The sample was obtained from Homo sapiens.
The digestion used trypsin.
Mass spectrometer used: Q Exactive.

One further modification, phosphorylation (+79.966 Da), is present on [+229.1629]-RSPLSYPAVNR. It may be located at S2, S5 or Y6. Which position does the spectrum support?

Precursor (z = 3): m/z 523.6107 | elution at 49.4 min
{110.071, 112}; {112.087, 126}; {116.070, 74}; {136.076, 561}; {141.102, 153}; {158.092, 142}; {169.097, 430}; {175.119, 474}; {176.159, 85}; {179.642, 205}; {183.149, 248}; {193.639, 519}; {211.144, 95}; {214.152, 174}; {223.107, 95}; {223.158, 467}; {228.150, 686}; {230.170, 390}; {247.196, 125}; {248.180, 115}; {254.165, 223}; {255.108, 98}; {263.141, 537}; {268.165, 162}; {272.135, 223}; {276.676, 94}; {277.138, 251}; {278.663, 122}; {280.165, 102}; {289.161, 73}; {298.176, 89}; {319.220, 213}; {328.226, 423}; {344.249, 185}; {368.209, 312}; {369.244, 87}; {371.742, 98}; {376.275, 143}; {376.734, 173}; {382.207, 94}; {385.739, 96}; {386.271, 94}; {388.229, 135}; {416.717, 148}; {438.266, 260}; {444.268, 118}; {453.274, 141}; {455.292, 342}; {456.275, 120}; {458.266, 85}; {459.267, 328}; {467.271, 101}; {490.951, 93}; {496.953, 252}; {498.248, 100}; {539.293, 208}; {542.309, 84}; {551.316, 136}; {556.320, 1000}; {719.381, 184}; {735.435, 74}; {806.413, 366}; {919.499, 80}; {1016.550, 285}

Assigned site S2: [+229.1629]-RS[+79.9663]PLSYPAVNR. When tested against b2++ at 277.138, y7 at 806.413 and y9 at 1016.550, the placement at S2 holds and the placement at S5 does not. The evidence from b2++ at 277.138, y7 at 806.413 and y9 at 1016.550 fits S2 and not Y6.

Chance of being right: 99%
Fragment assignments: 112.087: immonium R-NH3, 136.076: immonium Y, 141.102: internal PA-CO, 158.092: y1-NH3, 169.097: internal PA, 175.119: y1, 183.149: internal PL-CO, 193.639: b1++, 211.144: internal PL, 228.150: b2-H3PO4++, 230.170: whole tag, 268.165: internal PAV, 272.135: y2-NH3, 276.676: b3-H3PO4++, 277.138: b2++, 278.663: y5++, 280.165: internal PLS-H2O, 289.161: y2, 298.176: internal PLS, 376.734: b5-H3PO4++, 382.207: b4++, 386.271: b1, 388.229: y3, 416.717: b5-H2O++, 455.292: b2-H3PO4, 458.266: b6-H3PO4++, 459.267: y4, 490.951: precursor-H3PO4+++, 498.248: b6-H2O++, 539.293: y5-NH3, 542.309: b8-H3PO4++, 556.320: y5, 719.381: y6, 806.413: y7, 919.499: y8, 1016.550: y9